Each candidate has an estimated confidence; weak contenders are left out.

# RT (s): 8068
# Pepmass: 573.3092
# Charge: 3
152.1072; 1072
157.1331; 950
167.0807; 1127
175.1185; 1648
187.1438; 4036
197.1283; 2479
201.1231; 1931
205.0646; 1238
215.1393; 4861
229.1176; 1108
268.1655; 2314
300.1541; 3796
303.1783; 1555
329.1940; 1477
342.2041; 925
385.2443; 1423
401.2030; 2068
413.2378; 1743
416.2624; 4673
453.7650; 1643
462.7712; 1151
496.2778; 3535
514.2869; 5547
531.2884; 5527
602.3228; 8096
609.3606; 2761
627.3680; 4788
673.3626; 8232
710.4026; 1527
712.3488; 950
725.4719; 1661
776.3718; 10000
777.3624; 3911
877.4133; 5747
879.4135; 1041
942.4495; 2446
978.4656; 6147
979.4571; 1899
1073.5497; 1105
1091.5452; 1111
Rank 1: LTAIDILTTCAADIQR
Match probability: 98%
Modifications: none | Bonds covered: 12 of 15 | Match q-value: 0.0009 | Protein match: U5 small nuclear ribonucleoprotein 200 kDa helicase (Snrnp200, A0A8C2MZ99) | Protein positions: 1571-1586 | Protein's organism: Cricetulus griseus | Neutral mass: 1716.906 Da
Explained peaks: 175.12 [y1] | 187.14 [a2] | 197.13 [b2-H2O] | 201.12 [internal-ID-CO] | 205.06 [internal-TC] | 215.14 [b2] | 229.12 [internal-ID] | 268.17 [b3-H2O] | 300.15 [internal-AID] | 303.18 [y2] | 342.20 [internal-IDI] | 401.20 [internal-TAID] | 413.24 [internal-AIDI] | 416.26 [y3] | 496.28 [b5-H2O] | 514.29 [b5] | 531.29 [y4] | 602.32 [y5] | 609.36 [b6-H2O] | 627.37 [b6] | 673.36 [y6] | 776.37 [y7] | 877.41 [y8] | 978.47 [y9] | 1073.55 [y10-H2O] | 1091.55 [y10]

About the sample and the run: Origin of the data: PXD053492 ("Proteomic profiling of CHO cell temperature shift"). The analysed material came from Cricetulus griseus. The sample: strain: CHO-K1 (monoclonal antibody producing); material: cells; medium: SFM-II; treatment: 37 °C (no shift). Digestion enzyme: trypsin. The fragmentation method was HCD, and the measurements were made on Orbitrap Eclipse.